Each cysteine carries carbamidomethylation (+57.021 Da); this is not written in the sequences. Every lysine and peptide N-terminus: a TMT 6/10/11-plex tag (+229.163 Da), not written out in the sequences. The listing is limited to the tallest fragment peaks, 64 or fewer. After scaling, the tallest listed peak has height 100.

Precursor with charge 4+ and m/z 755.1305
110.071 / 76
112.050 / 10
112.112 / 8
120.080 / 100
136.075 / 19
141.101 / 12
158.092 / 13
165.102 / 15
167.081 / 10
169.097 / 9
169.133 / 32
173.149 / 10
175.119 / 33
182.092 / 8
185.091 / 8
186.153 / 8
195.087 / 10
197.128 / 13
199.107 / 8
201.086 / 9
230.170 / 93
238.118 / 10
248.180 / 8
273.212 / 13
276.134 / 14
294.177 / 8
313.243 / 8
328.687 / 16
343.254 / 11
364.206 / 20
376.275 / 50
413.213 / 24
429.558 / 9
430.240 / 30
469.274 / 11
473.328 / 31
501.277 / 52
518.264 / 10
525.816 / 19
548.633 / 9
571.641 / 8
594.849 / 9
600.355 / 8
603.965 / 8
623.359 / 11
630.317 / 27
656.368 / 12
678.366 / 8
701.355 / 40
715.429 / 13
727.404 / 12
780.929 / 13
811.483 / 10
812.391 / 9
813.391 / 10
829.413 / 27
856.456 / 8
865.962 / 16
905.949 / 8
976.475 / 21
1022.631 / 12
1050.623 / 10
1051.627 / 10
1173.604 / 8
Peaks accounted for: 110.07 (imm(H)) | 120.08 (imm(F)) | 141.10 (int(AP-CO)) | 158.09 (y1-NH3) | 167.08 (int(SP-H2O)) | 169.10 (int(AP)) | 169.13 (int(PV-CO)) | 175.12 (y1) | 185.09 (int(SP)) | 195.09 (int(HG)) | 197.13 (int(PV)) | 201.09 (int(AE)) | 230.17 (tag ion) | 276.13 (int(FQ)) | 294.18 (b3++) | 328.69 (b4-H3PO4++) | 364.21 (b5-H3PO4++) | 413.21 (y4-NH3) | 430.24 (y4) | 469.27 (b7-H3PO4++) | 501.28 (y5) | 518.26 (b7++) | 525.82 (b8-H3PO4++) | 630.32 (y6) | 656.37 (b4-H3PO4) | 701.36 (y7) | 727.40 (b5-H3PO4) | 812.39 (y8-NH3) | 829.41 (y8) | 976.48 (y9) | 1050.62 (b8-H3PO4) | 1051.63 (b8-H3PO4 M+1)
Putative peptide: RSNS(ph)APLIHGLSDTSPVFQAEAPSAR [85%]; RS(ph)NSAPLIHGLSDTSPVFQAEAPSAR [5%]
Localization is not certain.
Mods: phosphorylation on S4 | Molecular formula: C124[13C]4H207N37[15N]O44P | Share of listed intensity explained: 67% | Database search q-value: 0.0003 | Taxon: Homo sapiens | Precursor neutral mass: 3016.493 Da | Residues the ladder does not order: R1-N3, S4-L7, I8-V17, P23-A25

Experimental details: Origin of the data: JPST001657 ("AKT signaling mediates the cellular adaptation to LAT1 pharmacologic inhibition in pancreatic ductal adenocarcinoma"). The sample analysed here came from Homo sapiens. Peptides were produced with trypsin as the protease. The experiment used Q Exactive as its mass spectrometer.